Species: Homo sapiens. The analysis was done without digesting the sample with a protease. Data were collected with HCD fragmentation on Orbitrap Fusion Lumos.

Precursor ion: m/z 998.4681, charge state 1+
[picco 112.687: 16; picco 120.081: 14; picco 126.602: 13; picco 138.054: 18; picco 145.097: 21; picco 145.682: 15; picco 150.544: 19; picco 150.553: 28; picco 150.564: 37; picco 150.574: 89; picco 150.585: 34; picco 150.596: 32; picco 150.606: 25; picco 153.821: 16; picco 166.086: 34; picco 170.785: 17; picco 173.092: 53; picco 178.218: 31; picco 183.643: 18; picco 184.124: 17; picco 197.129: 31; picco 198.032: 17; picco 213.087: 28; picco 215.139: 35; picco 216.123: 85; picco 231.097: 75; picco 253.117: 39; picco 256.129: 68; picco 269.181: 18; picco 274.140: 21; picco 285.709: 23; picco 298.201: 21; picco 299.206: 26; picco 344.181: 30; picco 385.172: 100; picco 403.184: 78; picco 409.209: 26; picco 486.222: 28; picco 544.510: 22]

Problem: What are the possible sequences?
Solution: TATEITESF
Match probability: 99%

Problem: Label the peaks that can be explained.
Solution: {"immonium F": 120.081, "a2": 145.097, "y1": 166.086, "b2": 173.092, "y2": 253.117, "b3": 274.140, "int. TEI": 344.181, "b4-H2O": 385.172, "b4": 403.184}

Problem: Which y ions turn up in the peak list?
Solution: y1 and y2.